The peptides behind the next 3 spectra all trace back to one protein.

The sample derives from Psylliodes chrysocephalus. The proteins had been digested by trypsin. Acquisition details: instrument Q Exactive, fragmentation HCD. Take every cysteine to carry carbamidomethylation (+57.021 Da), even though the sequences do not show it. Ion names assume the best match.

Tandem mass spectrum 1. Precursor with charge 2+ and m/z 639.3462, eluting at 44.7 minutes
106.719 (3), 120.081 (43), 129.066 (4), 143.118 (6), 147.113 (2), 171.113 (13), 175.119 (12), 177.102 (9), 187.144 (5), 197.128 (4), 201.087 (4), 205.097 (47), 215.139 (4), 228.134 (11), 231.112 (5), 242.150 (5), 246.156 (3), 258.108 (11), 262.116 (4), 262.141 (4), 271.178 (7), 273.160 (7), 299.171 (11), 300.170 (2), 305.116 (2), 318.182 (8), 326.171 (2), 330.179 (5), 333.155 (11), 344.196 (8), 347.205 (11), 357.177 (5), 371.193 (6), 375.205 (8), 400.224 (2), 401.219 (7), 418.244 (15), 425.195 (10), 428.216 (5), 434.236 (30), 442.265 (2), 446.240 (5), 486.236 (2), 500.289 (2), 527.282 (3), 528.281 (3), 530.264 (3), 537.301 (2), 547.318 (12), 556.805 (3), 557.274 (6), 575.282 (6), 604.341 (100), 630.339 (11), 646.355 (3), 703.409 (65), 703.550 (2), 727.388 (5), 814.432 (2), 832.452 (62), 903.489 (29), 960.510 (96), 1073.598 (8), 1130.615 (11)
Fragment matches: 175.119 is y(1) | 246.156 is y(2) | 347.205 is y(3) | 434.236 is y(4) | 547.318 is y(5) | 604.341 is y(6) | 703.409 is y(7) | 832.452 is y(8) | 903.489 is y(9) | 960.510 is y(10) | 1073.598 is y(11) | 537.301 is y(11)^2 | 1130.615 is y(12) | 205.097 is b(2) | 318.182 is b(3) | 375.205 is b(4) | 446.240 is b(5) | 575.282 is b(6) | 330.179 is y(3)-NH3 | 556.805 is y(12)-H2O^2 | 300.170 is b(3)-H2O | 557.274 is b(6)-H2O | 177.102 is a(2) | 418.244 is a(5) | 630.339 is p-H2O^2 | 129.066 is internal GA | 143.118 is internal GL-CO | 171.113 is internal GL | 201.087 is internal AE | 228.134 is internal GLG | 242.150 is internal LGA | 258.108 is internal GAE | 299.171 is internal GLGA | 357.177 is internal GAEV | 371.193 is internal LGAE | 120.081 is imm F
Match: FGLGAEVGISTAR
Assignment confidence: very high

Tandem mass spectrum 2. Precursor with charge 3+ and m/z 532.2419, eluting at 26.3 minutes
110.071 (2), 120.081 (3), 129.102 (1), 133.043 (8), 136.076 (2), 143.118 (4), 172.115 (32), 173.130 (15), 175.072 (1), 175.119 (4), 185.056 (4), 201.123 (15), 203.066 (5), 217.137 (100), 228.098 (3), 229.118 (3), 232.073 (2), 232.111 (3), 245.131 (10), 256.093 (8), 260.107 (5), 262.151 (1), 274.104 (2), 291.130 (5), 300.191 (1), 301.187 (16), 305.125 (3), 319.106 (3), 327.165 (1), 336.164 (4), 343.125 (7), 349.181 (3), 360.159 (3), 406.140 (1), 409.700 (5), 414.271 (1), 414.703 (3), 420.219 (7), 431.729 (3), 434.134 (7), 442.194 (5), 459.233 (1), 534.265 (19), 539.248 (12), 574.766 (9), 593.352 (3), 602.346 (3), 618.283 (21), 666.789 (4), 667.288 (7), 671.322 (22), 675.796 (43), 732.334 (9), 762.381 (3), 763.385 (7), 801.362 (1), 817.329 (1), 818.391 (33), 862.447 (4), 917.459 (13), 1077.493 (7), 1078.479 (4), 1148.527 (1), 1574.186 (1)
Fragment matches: 175.119 is y(1) | 262.151 is y(2) | 349.181 is y(3) | 420.219 is y(4) | 534.265 is y(5) | 671.322 is y(6) | 336.164 is y(6)^2 | 818.391 is y(7) | 409.700 is y(7)^2 | 917.459 is y(8) | 459.233 is y(8)^2 | 1077.493 is y(9) | 539.248 is y(9)^2 | 1148.527 is y(10) | 574.766 is y(10)^2 | 618.283 is y(11)^2 | 675.796 is y(12)^2 | 732.334 is y(13)^2 | 245.131 is b(2) | 360.159 is b(3) | 667.288 is b(12)^2 | 801.362 is y(7)-NH3 | 666.789 is y(12)-H2O^2 | 217.137 is a(2) | 175.072 is internal SS | 185.056 is internal DS-H2O | 201.123 is internal ID-CO | 203.066 is internal DS | 229.118 is internal ID | 232.073 is internal AC | 232.111 is internal CV-CO | 256.093 is internal DSA-H2O | 260.107 is internal CV | 274.104 is internal DSA | 319.106 is internal SAC | 434.134 is internal DSAC | 110.071 is imm H | 120.081 is imm F | 133.043 is imm C(cam)
Match: MIDSACVFHNASSR
Assignment confidence: very high

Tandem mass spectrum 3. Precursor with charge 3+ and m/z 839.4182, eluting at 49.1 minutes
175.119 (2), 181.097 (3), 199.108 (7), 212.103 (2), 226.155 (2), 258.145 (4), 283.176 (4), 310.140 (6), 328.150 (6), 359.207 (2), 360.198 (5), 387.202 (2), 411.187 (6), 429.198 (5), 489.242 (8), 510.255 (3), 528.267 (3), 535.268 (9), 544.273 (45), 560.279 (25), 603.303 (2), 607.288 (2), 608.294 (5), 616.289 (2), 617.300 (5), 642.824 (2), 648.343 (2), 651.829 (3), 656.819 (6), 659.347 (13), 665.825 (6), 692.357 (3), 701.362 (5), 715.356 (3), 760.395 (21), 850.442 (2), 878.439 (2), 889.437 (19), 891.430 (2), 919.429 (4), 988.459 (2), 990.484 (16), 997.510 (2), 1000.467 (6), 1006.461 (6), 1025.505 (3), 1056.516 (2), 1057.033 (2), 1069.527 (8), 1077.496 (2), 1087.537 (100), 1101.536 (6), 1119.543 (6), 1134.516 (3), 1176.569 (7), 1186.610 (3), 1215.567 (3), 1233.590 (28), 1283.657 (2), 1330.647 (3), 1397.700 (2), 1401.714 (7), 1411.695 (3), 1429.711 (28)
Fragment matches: 175.119 is y(1) | 360.198 is y(3) | 489.242 is y(4) | 560.279 is y(5) | 659.347 is y(6) | 760.395 is y(7) | 889.437 is y(8) | 990.484 is y(9) | 1087.537 is y(10) | 544.273 is y(10)^2 | 1186.610 is y(11) | 1283.657 is y(12) | 1397.700 is y(14) | 1056.516 is y(20)^2 | 258.145 is b(3) | 919.429 is b(8) | 1006.461 is b(9) | 1119.543 is b(10) | 1176.569 is b(11) | 1233.590 is b(12) | 617.300 is b(12)^2 | 1330.647 is b(13) | 665.825 is b(13)^2 | 1429.711 is b(14) | 715.356 is b(14)^2 | 1069.527 is y(10)-H2O | 535.268 is y(10)-H2O^2 | 387.202 is b(4)-H2O | 988.459 is b(9)-H2O | 1101.536 is b(10)-H2O | 608.294 is b(12)-H2O^2 | 656.819 is b(13)-H2O^2 | 1411.695 is b(14)-H2O | 891.430 is a(8) | 1401.714 is a(14) | 181.097 is internal PT-H2O | 199.108 is internal PT | 212.103 is internal GGP | 310.140 is internal PTE-H2O | 328.150 is internal PTE | 429.198 is internal PTET | 528.267 is internal PTETV
Match: VGTFFTEHSLGGPVPTETVAENAR
Assignment confidence: very high

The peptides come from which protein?
Uncharacterized protein (PSYICH_LOCUS665, A0A9P0CKB1).

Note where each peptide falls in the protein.
VGTFFTEHSLGGPVPTETVAENAR (340-363), MIDSACVFHNASSR (584-597), FGLGAEVGISTAR (604-616).

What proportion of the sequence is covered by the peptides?
Coverage 8% (51/661 residues).